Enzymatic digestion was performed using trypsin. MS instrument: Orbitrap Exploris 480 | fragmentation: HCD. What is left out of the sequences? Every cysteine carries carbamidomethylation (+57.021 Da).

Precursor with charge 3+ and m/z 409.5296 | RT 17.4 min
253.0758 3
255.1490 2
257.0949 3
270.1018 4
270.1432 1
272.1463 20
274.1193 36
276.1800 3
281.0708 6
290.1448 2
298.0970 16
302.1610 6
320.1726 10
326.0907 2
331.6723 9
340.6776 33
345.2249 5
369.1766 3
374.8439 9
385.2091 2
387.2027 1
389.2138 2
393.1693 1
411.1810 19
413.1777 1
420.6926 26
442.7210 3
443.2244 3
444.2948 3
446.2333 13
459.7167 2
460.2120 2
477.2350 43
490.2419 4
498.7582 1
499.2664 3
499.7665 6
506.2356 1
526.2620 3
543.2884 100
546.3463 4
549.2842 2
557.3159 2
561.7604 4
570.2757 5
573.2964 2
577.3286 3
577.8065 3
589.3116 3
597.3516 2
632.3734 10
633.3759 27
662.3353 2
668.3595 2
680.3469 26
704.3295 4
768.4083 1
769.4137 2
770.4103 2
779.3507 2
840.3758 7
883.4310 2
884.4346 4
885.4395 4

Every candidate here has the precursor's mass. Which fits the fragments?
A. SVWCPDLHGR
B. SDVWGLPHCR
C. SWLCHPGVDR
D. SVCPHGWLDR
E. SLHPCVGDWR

C, which is SWLCHPGVDR. Compare the matched b and y ions: 1 for A, 1 for B, 13 for C, 3 for D and 1 for E.

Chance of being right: 99%
Matched peaks: 270.1018 = int CH-CO, 272.1463 = y5++, 274.1193 = b2, 290.1448 = y2, 298.0970 = int CH, 331.6723 = y6-H2O++, 340.6776 = y6++, 369.1766 = int PGVD, 387.2027 = b3, 389.2138 = y3, 411.1810 = int LCH, 420.6926 = y7++, 446.2333 = y4, 460.2120 = b8-H2O++, 477.2350 = y8++, 526.2620 = y5-NH3, 543.2884 = y5, 561.7604 = y9-NH3++, 570.2757 = y9++, 662.3353 = y6-H2O, 680.3469 = y6, 840.3758 = y7